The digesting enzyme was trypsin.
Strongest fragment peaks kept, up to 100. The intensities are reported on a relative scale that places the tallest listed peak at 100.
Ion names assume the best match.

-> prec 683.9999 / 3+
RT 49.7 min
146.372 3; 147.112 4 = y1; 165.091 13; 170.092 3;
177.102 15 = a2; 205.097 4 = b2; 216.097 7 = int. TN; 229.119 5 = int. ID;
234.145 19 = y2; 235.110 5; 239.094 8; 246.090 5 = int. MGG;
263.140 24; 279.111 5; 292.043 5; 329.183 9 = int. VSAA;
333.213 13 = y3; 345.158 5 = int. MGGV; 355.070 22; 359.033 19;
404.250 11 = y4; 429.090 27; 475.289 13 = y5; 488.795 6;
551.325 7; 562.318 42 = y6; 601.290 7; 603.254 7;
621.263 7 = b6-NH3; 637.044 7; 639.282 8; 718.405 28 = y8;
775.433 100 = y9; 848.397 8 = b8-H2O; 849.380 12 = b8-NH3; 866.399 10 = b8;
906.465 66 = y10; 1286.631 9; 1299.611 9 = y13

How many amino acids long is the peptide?
20 residues in total.

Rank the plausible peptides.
{"GFTNFAIDFMMGGVSAAVSK": "99%"}

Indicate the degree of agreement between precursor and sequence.
+3.9 ppm, based on a calculated m/z of 683.9973.

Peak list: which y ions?
y1, y2, y3, y4, y5, y6, y8, y9, y10 and y13.

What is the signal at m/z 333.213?
Peak m/z 333.213 -> y3: the last 3 residues (VSK), charge 1+.